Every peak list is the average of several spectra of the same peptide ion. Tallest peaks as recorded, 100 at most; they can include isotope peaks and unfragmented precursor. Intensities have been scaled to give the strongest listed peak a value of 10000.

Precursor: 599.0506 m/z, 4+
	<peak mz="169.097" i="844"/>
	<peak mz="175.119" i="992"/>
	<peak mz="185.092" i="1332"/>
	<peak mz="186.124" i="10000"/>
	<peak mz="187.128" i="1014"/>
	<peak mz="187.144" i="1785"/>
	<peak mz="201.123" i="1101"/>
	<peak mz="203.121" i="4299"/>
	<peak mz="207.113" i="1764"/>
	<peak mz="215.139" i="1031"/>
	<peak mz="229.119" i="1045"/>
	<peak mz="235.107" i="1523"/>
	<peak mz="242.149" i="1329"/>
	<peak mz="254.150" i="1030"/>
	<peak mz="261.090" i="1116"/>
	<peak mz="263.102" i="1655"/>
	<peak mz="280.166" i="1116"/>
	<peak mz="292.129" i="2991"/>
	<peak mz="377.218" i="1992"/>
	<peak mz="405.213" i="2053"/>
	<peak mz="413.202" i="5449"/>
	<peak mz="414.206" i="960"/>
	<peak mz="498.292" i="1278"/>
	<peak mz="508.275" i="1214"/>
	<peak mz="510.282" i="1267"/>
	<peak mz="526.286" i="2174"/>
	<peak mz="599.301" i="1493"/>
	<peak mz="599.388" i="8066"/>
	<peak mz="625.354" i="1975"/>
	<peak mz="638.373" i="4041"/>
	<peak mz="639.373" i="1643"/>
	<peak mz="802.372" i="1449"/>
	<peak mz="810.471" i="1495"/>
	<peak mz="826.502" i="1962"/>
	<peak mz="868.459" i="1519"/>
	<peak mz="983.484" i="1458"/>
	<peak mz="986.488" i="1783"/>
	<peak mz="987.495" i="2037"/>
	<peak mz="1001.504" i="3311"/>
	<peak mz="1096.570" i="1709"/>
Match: YAGLIFDMDGTILDTEPTHRK
Confidence: high
Modifications: none; Theoretical neutral mass: 2392.1733 Da; Share of listed intensity explained: 26%; Order not shown by the fragments: Y1-A2, I5-I12, T15-E16, P17-K21
Fragment ions: a(2)+ 207.113; b(2)+ 235.107; int AGL 242.149; b(3)+ 292.129; a(4)+ 377.218; b(4)+ 405.213; y(5)+ 638.373; y(5)+ 13C 639.373; y(7)+ 868.459; y(8)+ 983.484; y(9)+ 1096.570

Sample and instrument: The sample is from Escherichia coli. Acquired with HCD fragmentation.